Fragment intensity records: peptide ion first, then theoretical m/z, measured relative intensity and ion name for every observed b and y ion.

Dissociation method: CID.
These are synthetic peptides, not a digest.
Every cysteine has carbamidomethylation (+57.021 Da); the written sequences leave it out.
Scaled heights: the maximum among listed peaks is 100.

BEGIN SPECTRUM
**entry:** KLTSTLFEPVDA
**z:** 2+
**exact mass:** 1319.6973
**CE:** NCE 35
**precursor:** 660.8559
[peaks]
Mz 205.082 Int 5 [y(2)]
Mz 304.150 Int 2 [y(3)]
Mz 343.234 Int 2 [b(3)]
Mz 401.203 Int 75 [y(4)]
Mz 430.266 Int 3 [b(4)]
Mz 509.284 Int 4 [b(9) 2+]
Mz 530.246 Int 21 [y(5)]
Mz 531.314 Int 13 [b(5)]
Mz 558.819 Int 8 [b(10) 2+]
Mz 616.332 Int 47 [b(11) 2+]
Mz 644.398 Int 17 [b(6)]
Mz 677.314 Int 6 [y(6)]
Mz 790.398 Int 5 [y(7)]
Mz 791.466 Int 35 [b(7)]
Mz 891.446 Int 2 [y(8)]
Mz 920.509 Int 100 [b(8)]
Mz 978.478 Int 3 [y(9)]
Mz 1079.526 Int 2 [y(10)]
Mz 1116.630 Int 35 [b(10)]
END SPECTRUM

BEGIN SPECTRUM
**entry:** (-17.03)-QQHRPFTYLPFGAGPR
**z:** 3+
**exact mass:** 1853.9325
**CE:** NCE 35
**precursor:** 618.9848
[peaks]
Mz 329.193 Int 2 [y(3)]
Mz 351.190 Int 29 [y(7) 2+]
Mz 377.157 Int 2 [b(3)]
Mz 389.193 Int 2 [b(6) 2+]
Mz 400.230 Int 2 [y(4)]
Mz 407.732 Int 5 [y(8) 2+]
Mz 439.717 Int 8 [b(7) 2+]
Mz 457.252 Int 14 [y(5)]
Mz 521.249 Int 58 [b(8) 2+]
Mz 533.258 Int 6 [b(4)]
Mz 539.788 Int 1 [y(10) 2+]
Mz 577.791 Int 91 [b(9) 2+]
Mz 604.320 Int 11 [y(6)]
Mz 613.322 Int 1 [y(11) 2+]
Mz 661.848 Int 3 [y(12) 2+]
Mz 699.851 Int 4 [b(11) 2+]
Mz 701.373 Int 100 [y(7)]
Mz 728.362 Int 3 [b(12) 2+]
Mz 739.899 Int 6 [y(13) 2+]
Mz 763.881 Int 3 [b(13) 2+]
Mz 808.428 Int 1 [y(14) 2+]
Mz 814.457 Int 6 [y(8)]
Mz 878.427 Int 2 [b(7)]
Mz 977.520 Int 2 [y(9)]
Mz 1041.490 Int 7 [b(8)]
Mz 1154.574 Int 13 [b(9)]
END SPECTRUM

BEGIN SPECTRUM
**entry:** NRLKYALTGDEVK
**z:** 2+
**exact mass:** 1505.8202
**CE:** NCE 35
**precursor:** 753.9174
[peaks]
Mz 246.181 Int 15 [y(2)]
Mz 271.151 Int 9 [b(2)]
Mz 324.664 Int 6 [y(6) 2+]
Mz 373.719 Int 3 [b(6) 2+]
Mz 375.224 Int 15 [y(3)]
Mz 381.206 Int 6 [y(7) 2+]
Mz 384.235 Int 12 [b(3)]
Mz 416.724 Int 6 [y(8) 2+]
Mz 430.261 Int 9 [b(7) 2+]
Mz 480.785 Int 6 [b(8) 2+]
Mz 490.251 Int 12 [y(4)]
Mz 498.256 Int 6 [y(9) 2+]
Mz 509.296 Int 9 [b(9) 2+]
Mz 512.330 Int 24 [b(4)]
Mz 547.272 Int 21 [y(5)]
Mz 562.303 Int 100 [y(10) 2+]
Mz 566.809 Int 33 [b(10) 2+]
Mz 618.845 Int 55 [y(11) 2+]
Mz 631.330 Int 48 [b(11) 2+]
Mz 648.320 Int 45 [y(6)]
Mz 675.394 Int 36 [b(5)]
Mz 680.865 Int 58 [b(12) 2+]
Mz 696.896 Int 48 [y(12) 2+]
Mz 746.431 Int 30 [b(6)]
Mz 761.404 Int 12 [y(7)]
Mz 832.441 Int 36 [y(8)]
Mz 859.515 Int 61 [b(7)]
Mz 960.562 Int 27 [b(8)]
Mz 995.504 Int 27 [y(9)]
Mz 1017.584 Int 18 [b(9)]
Mz 1123.599 Int 42 [y(10)]
Mz 1132.611 Int 73 [b(10)]
Mz 1236.683 Int 18 [y(11)]
Mz 1261.654 Int 52 [b(11)]
Mz 1360.722 Int 36 [b(12)]
END SPECTRUM